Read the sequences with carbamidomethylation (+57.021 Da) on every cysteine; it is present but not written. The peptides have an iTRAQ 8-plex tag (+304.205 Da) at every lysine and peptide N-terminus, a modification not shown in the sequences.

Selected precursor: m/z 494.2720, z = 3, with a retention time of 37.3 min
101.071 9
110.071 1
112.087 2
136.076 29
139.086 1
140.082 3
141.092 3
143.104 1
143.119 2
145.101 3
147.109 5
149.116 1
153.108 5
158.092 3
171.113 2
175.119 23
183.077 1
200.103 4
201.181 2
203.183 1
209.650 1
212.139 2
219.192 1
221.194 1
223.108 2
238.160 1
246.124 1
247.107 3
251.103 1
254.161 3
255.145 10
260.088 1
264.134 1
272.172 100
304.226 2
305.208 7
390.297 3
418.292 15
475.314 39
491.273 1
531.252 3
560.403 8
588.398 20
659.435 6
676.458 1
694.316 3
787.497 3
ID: IGLAQYSGDPR
Certainty: very strong
Formula: C58[13C]7H105N18[15N]O20; Theoretical neutral mass: 1479.7988 Da; Error: -3.2 ppm; Backbone bonds with an ion: 8 of 10; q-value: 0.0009; From protein: Collagen alpha-1(XIV) chain (COL14A1, A0A452FPV4); Location: 197-207; Organism: Capra hircus; Observed mass: 1479.794 Da
Fragment ions: Imm-Q = 101.071 | Imm-R-NH3 = 112.087 | Imm-Y = 136.076 | int GL-CO = 143.119 | y1-NH3 = 158.092 | int GL = 171.113 | y1 = 175.119 | int AQ = 200.103 | int YS-CO = 223.108 | int YS = 251.103 | y2-H2O = 254.161 | y2-NH3 = 255.145 | int SGD = 260.088 | y2 = 272.172 | a1 = 390.297 | b1 = 418.292 | b2 = 475.314 | y5 = 531.252 | a3 = 560.403 | b3 = 588.398 | b4 = 659.435 | y6 = 694.316 | b5 = 787.497

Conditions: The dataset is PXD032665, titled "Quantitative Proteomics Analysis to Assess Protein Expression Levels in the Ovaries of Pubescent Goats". Species: Capra hircus. Experimental condition: strain: Anhui white goat; material: ovary; itraq mix: prepubertal and pubertal ovaries. The proteins were cleaved with trypsin. The measurements were made on Q Exactive HF.